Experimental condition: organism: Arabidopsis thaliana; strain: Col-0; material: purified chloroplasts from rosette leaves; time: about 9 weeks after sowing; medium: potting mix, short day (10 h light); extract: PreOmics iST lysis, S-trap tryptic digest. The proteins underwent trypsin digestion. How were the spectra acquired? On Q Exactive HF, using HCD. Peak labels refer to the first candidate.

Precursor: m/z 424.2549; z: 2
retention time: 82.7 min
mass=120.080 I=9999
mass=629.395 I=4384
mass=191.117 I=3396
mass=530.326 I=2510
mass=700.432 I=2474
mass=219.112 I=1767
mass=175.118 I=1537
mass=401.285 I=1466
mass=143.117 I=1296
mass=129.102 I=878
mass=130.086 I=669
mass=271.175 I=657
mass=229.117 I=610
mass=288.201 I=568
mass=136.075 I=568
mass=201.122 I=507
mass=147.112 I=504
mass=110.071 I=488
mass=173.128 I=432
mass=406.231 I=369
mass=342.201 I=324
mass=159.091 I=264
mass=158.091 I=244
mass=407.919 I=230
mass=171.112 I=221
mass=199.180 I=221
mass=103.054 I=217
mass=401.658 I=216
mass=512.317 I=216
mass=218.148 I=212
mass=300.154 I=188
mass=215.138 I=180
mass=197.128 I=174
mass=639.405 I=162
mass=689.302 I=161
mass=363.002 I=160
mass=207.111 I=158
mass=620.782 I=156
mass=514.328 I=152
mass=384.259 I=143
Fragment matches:
ion	m/z
y1	175.12
y2	288.20
y3	401.29
y4	530.33
y5	629.40
y6	700.43
b2	219.11
y1-17	158.09
y2-17	271.18
y3-17	384.26
y4-18	512.32
a2	191.12
internal AV-28	143.12
internal AV	171.11
internal VE-28	201.12
internal VE	229.12
internal AVE	300.15
internal VEI	342.20
imm F	120.08
Candidate: FAVEIIR
Match probability: 99%
Other contenders: none in contention
Elemental formula: C40H66N10O10; Calculated mass: 846.4963 Da; Precursor error: -1.3 ppm; Matched intensity: 83%; Bond coverage: 6 of 6; Observed mass: 846.495 Da; Stretches of unproven order: none